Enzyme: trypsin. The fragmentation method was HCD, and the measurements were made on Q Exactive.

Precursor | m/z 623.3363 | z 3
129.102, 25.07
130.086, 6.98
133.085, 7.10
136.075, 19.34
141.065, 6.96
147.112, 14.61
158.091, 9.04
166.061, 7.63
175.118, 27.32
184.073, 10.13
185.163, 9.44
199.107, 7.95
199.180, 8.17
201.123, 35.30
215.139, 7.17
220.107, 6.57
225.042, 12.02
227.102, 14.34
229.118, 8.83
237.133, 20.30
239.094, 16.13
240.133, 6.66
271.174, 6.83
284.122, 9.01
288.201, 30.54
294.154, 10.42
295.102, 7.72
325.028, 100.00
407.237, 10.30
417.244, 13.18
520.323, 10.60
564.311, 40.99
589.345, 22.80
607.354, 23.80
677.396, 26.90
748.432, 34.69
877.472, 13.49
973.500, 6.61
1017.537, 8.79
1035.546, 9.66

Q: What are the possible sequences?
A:
1. VHGLLSPEGTEALFELR (99%)

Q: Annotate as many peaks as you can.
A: [(158.091, "y1-NH3"), (175.118, "y1"), (199.107, "int(PE-CO)"), (201.123, "int(LS)"), (227.102, "int(PE)"), (237.133, "b2"), (271.174, "y2-NH3"), (284.122, "int(PEG)"), (288.201, "y2"), (294.154, "b3"), (407.237, "b4"), (417.244, "y3"), (520.323, "b5"), (564.311, "y4"), (589.345, "b6-H2O"), (607.354, "b6"), (677.396, "y5"), (748.432, "y6"), (877.472, "y7"), (973.500, "b10-H2O"), (1017.537, "y9-H2O"), (1035.546, "y9")]

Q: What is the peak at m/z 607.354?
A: m/z 607.354, ion b6, the first 6 residues (VHGLLS), charge 1+.